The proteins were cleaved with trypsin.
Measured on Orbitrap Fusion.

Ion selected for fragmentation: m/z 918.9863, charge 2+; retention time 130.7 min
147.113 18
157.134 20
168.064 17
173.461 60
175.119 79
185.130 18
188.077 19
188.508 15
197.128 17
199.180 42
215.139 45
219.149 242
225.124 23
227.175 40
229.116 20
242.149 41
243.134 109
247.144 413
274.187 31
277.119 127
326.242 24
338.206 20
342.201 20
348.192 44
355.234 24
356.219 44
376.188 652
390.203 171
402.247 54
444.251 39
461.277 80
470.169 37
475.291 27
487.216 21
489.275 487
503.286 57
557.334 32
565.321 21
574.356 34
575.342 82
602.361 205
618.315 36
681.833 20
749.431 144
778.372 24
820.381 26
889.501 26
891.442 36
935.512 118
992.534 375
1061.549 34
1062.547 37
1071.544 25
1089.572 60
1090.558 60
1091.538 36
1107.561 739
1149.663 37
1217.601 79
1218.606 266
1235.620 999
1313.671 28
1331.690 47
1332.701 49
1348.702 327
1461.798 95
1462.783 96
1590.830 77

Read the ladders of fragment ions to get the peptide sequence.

With m/z 918.9863 and charge 2+, the precursor has a neutral mass of 1835.958 Da.

The y-ion series, read from the C-terminus, with a start of 19.018 (water plus a proton):
y1 175.119: +156.101 = R
y2 274.187: +99.068 = V
y3 402.247: +128.060 = Q
y(n) 749.431: +347.184 = a stretch of undetermined residues
y(n) 935.512: +186.081 = W
y(n) 992.534: +57.022 = G
y(n) 1107.561: +115.027 = a gap consistent with D
y(n) 1461.798: +354.237 = a stretch of undetermined residues
y(n) 1590.830: +129.032 = E
Interval from the last y ion to the full peptide (MH+): 246.14 = a gap, perhaps F + V

b series read N-terminus first; origin at a proton (1.007):
b2 247.144: +246.137 = a gap, perhaps F + V
b3 376.188: +129.044 = E
b4 489.275: +113.087 = L/I
b5 602.361: +113.086 = L/I
b(n) 1235.620: +633.259 = a stretch of undetermined residues
b(n) 1348.702: +113.082 = L/I

From b 602.361, y 1107.561 and the neutral mass: 128.05 = Q
From b 1235.620, y 749.431 and the neutral mass: 147.08 = F
From b 1348.702, y 402.247 and the neutral mass: 87.02 = S

That gives <gap 246.137>ELLQ<gap 115.027>GWFLSQVR; these steps do not settle the rest. Mass does not tell L from I, so L stands for either.

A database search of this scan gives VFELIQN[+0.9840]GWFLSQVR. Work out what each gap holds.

- VF: calculated 246.137, observed 246.137
- N[+0.9840]: calculated 115.027, observed 115.027
Peptide mass: 1835.957 Da (calculated).

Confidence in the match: 99%
Marked peaks: b10 = 1235.620, y9 = 1107.561, b3 = 376.188, b4 = 489.275, b2 = 247.144, y8 = 992.534, b11 = 1348.702, a2 = 219.149, b5 = 602.361, internal FEL = 390.203, y6 = 749.431, internal FE = 277.119, y7 = 935.512, internal EL = 243.134, y12 13C = 1462.783, y12 = 1461.798, a4 = 461.277, y1 = 175.119, b10-18 = 1217.601, y13 = 1590.830, internal FELI = 503.286, y3 = 402.247, internal EL-28 = 215.139, a3 = 348.192, internal ELI = 356.219, internal LI-28 = 199.180, internal IQ = 242.149, internal LI = 227.175, y10^2 = 618.315, a5 = 574.356, y2 = 274.187, internal LIQ = 355.234, internal EL-18 = 225.124, internal ELI-18 = 338.206